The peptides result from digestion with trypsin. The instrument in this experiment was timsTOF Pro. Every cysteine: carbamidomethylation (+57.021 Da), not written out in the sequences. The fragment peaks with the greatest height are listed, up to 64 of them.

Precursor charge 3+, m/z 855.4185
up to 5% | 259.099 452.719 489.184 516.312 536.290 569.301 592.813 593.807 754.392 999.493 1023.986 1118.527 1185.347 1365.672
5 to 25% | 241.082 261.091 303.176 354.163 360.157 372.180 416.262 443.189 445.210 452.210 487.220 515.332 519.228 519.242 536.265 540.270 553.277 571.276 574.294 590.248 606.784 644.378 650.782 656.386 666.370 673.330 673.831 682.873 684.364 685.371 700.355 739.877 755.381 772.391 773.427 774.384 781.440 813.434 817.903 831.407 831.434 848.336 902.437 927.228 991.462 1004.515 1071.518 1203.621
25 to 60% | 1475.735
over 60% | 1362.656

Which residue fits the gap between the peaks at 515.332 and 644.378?
The match is glutamate (E): gap 129.046, residue mass 129.043.

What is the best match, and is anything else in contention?
EEIFGPVMSVLPFDTEEEVLQR
Estimated probability: 0.99
Could also be: none

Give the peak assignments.
241.082 is b2-H2O; 303.176 is y2; 354.163 is b3-H2O; 360.157 is PFD internal; 372.180 is b3; 416.262 is y3; 489.184 is TEEE internal; 515.332 is y4; 519.242 is b4; 590.248 is PFDTE internal; 644.378 is y5; 673.330 is b6; 754.392 is b7-H2O; 772.391 is b7; 773.427 is y6; 831.434 is y14 2+; 1071.518 is b10-H2O; 1118.527 is y9; 1362.656 is y11; 1475.735 is y12

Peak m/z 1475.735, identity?
m/z: 1475.735 | Ion: y12 | Description: the last 12 residues (LPFDTEEEVLQR), charge 1+